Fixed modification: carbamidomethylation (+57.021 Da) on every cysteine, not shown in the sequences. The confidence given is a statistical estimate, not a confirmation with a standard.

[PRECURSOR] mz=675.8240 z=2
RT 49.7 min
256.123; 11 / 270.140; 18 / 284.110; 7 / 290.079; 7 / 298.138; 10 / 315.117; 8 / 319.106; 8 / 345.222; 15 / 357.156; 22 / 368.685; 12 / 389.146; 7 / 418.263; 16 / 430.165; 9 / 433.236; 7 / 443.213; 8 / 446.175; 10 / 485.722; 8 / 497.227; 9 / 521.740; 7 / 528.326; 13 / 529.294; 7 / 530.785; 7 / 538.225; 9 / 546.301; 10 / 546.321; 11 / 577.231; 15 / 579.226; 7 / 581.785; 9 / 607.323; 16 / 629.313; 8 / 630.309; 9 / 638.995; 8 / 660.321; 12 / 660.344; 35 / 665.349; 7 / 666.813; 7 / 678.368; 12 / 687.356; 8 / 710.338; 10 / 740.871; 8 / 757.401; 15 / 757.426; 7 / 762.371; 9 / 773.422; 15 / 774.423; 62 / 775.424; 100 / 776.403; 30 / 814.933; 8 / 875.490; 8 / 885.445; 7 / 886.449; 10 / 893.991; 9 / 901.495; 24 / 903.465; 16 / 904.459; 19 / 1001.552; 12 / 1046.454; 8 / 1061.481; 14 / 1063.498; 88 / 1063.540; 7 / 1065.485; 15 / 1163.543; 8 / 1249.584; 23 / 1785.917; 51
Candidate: TSVCEPMQTGLK
Match confidence: secure
Could also be: n/a
Intensity explained: 35%
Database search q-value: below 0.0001
Observed mass: 1349.633 Da
Residues the ladder does not order: P6-M7, T9-K12
Peaks accounted for: 418.26 -> y4, 546.32 -> y5, 774.42 -> y7, 903.47 -> y8, 1063.50 -> y9, 581.79 -> y10 2+, 1249.58 -> y11, 577.23 -> b5, 529.29 -> y5-NH3, 660.34 -> y6-NH3, 757.40 -> y7-NH3, 885.45 -> y8-H2O, 886.45 -> y8-NH3, 1046.45 -> y9-NH3, 270.14 -> b3-H2O, 666.81 -> precursor-H2O 2+

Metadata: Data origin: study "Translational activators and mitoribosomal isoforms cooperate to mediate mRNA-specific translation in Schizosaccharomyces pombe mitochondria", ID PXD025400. The sample derives from Schizosaccharomyces pombe 927. The sample: material: mitochondria; extract: anti-cMyc immunoprecipitate. Enzyme used for proteolysis: trypsin. For these measurements the instrument was timsTOF Pro.